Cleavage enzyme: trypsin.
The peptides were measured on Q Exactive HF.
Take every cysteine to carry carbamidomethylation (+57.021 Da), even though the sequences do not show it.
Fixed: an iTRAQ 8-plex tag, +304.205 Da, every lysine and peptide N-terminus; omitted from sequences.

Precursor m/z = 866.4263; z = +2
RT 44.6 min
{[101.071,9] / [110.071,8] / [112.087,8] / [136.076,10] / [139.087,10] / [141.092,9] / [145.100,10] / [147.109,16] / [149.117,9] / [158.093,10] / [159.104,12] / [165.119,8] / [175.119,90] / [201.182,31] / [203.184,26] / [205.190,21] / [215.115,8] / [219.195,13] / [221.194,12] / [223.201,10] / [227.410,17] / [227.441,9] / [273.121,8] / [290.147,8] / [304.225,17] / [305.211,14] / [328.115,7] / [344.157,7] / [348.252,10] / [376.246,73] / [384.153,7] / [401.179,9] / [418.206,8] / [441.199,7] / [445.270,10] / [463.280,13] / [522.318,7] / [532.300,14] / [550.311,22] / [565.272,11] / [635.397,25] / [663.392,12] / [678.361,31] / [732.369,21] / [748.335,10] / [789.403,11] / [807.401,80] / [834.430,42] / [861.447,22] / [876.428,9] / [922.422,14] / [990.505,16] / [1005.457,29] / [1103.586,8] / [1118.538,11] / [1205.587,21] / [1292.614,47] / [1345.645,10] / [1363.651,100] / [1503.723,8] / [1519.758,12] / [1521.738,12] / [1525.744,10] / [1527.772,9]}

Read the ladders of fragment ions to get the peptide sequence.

Since the precursor at m/z 866.4263 has charge 2+, its neutral mass is 1730.838 Da.

Start at 19.018 (water plus a proton) and follow the y series from the C-terminus:
y1 175.119: +156.101 = R
y2 290.147: +115.028 = D
y3 418.206: +128.059 = Q
y4 565.272: +147.066 = F
y5 678.361: +113.089 = L/I
y6 807.401: +129.040 = E
y7 922.422: +115.021 = D
Beyond the last y ion, up to the whole peptide (MH+): 809.42 = a stretch that the mass alone does not identify

b ladder (N-terminus first), start = proton (1.007):
b1 376.246: +375.239 = A with the terminal +304.21
b2 463.280: +87.034 = S
b3 550.311: +87.031 = S
b4 663.392: +113.081 = L/I

Given the precursor mass, the b ion at 663.392 and the y ion at 922.422 break bonds that are 147.04 apart: M(+15.99)

ASSIM(ox)DELFQDR is the matched peptide, and its calculated mass is 1730.845 Da. The steps do not tell L from I, so the letters chosen there are not shown by the ladders.

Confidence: 99%
Fragment ions: {"immonium Q": 101.071, "immonium R-NH3": 112.087, "y1-NH3": 158.093, "y1": 175.119, "y2-NH3": 273.121, "y2": 290.147, "cleaved tag": 305.211, "a1": 348.252, "b1": 376.246, "y3-NH3": 401.179, "y3": 418.206, "b2-H2O": 445.270, "b2": 463.280, "a3": 522.318, "b3-H2O": 532.300, "b3": 550.311, "y4": 565.272, "a4": 635.397, "b4": 663.392, "y5": 678.361, "y6-H2O": 789.403, "y6": 807.401, "p-CH4SO^2": 834.430, "y7": 922.422, "b7-CH4SO": 990.505, "y8-CH4SO": 1005.457, "b8-CH4SO": 1103.586, "y9-CH4SO": 1118.538, "y11-CH4SO": 1292.614}